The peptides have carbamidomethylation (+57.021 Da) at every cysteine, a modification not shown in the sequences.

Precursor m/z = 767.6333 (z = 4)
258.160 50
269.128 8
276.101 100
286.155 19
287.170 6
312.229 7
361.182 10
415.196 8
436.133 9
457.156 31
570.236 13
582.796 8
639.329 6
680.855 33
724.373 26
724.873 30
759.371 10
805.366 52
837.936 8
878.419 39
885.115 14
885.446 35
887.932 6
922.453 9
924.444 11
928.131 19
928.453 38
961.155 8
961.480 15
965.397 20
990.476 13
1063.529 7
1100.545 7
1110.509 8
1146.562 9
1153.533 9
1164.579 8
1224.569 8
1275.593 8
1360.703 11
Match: WVEPTRGQYFENISPVTGKPFCEVAR
Chance of being right: 0.90
Next best: n/a
Modifications: only the fixed ones; Backbone bonds with an ion: 9 of 25; Protein match: Aldehyde dehydrogenase family protein (MXAN_5040, Q1D2C8); Residues: 27-52; Species: Myxococcus xanthus; Neutral mass: 3066.504 Da; Order not fixed by the main ion series: P4-E11, N12-I13, P15-V16, G18-K19, P20-R26
Explained peaks:
* 258.160 = a2
* 878.419 = y7
* 885.446 = y23^3 M+1
* 680.855 = y12^2
* 724.873 = y13^2 M+1
* 724.373 = y13^2
* 928.131 = y24^3
* 286.155 = b2
* 885.115 = y23^3
* 1360.703 = y12
* 1146.562 = y10-H2O
* 1164.579 = y10
* 582.796 = y10^2
* 837.936 = y15^2
* 415.196 = b3
* 961.155 = y25^3
* 1063.529 = y9
* 287.170 = int(TGK)

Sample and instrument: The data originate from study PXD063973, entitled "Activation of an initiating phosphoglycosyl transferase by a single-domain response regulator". This one is from Myxococcus xanthus DK 1622. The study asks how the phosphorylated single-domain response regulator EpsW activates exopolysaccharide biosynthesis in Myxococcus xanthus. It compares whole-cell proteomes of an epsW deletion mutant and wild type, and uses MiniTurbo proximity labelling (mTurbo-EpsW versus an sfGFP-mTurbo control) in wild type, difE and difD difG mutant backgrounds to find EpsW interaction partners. Sample conditions: strain: DK1622 background; material: cells. Enzymatic digestion was performed using trypsin. Spectra were recorded on Orbitrap Exploris 480 using HCD fragmentation.